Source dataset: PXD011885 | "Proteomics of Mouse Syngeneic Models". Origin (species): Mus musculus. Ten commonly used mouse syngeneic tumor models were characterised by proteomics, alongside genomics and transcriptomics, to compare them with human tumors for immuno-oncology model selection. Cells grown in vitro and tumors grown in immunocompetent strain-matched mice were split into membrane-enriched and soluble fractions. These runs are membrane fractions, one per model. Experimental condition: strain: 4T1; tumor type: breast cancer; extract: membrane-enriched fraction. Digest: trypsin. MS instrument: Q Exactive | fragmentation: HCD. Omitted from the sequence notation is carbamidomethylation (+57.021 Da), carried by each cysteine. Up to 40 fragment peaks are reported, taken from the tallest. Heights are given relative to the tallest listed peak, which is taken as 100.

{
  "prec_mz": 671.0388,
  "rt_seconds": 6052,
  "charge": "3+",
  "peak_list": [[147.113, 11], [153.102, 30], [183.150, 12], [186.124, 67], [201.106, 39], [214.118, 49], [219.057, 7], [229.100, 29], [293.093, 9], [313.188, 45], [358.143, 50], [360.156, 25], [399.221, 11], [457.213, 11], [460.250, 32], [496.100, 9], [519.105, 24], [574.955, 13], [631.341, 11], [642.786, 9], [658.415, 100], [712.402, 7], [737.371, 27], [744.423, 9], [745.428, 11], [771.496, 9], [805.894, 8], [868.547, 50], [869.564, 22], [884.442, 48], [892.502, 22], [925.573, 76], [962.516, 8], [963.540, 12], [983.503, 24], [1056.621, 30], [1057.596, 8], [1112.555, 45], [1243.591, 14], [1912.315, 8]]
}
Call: NVVVTQADQMGPLPSTLIK - 0.99
Modified residues: none | Elemental formula: C88H151N23O28S | Error: +6.3 ppm | From protein: Thioredoxin domain-containing protein 15 (Txndc15, Q6P6J9) | Position in protein: 286-304
Explained peaks: y1 (147.11), y6 (658.42), y7 (771.50), y8 (868.55), y9 (925.57), y10 (1056.62), b2 (214.12), b3 (313.19), b7 (712.40), a2 (186.12), internal-LPST (399.22)